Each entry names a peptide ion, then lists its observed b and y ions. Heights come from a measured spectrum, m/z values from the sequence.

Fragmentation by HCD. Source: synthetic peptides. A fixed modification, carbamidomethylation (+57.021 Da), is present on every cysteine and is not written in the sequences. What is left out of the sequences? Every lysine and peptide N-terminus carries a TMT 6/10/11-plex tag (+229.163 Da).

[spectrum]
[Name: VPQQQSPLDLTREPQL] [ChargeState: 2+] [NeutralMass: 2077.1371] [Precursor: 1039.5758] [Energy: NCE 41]
#m/z (Th), rel. int. [%], Ion
260.160, 6, y2
329.239, 100, b1
357.213, 25, y3
426.291, 3, b2
486.256, 3, y4
554.350, 11, b3
642.357, 7, y5
682.409, 8, b4
743.405, 27, y6
810.467, 9, b5
856.489, 59, y7
897.499, 6, b6
971.516, 6, y8
1084.600, 2, y9
1107.636, 1, b8
1181.652, 17, y10
1222.663, 4, b9
1268.684, 11, y11
1396.743, 3, y12
1524.802, 3, y13
1749.913, 9, y15

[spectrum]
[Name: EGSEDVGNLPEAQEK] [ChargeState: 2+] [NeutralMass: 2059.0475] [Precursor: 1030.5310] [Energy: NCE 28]
#m/z (Th), rel. int. [%], Ion
359.213, 17, b1
376.276, 38, y1
505.318, 17, y2
632.309, 16, b4
633.377, 12, y3
704.414, 29, y4
747.336, 91, b5
846.404, 40, b6
903.426, 11, b7
930.509, 100, y6
1017.469, 29, b8
1043.593, 19, y7
1130.553, 61, b9
1157.636, 10, y8
1214.658, 40, y9
1313.726, 44, y10
1356.648, 16, b11
1428.753, 8, y11
1555.744, 8, b13
1701.849, 8, y14

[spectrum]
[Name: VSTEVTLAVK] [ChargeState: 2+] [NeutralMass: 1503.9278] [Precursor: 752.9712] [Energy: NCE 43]
#m/z (Th), rel. int. [%], Ion
329.239, 77, b1
376.276, 100, y1
416.271, 40, b2
475.344, 41, y2
517.318, 24, b3
546.381, 39, y3
646.361, 79, b4
659.465, 14, y4
745.429, 34, b5
760.513, 17, y5
846.477, 35, b6
859.581, 6, y6
959.561, 13, b7
988.624, 2, y7
1030.598, 13, b8
1089.672, 2, y8
1129.667, 2, b9
1176.704, 4, y9

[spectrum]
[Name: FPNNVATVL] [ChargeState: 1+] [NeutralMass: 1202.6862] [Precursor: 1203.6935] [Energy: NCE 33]
#m/z (Th), rel. int. [%], Ion
377.239, 100, b1
474.291, 6, b2
588.334, 16, b3
702.377, 61, b4
801.446, 60, b5
827.462, 13, y8
872.483, 48, b6
973.530, 45, b7
1072.599, 23, b8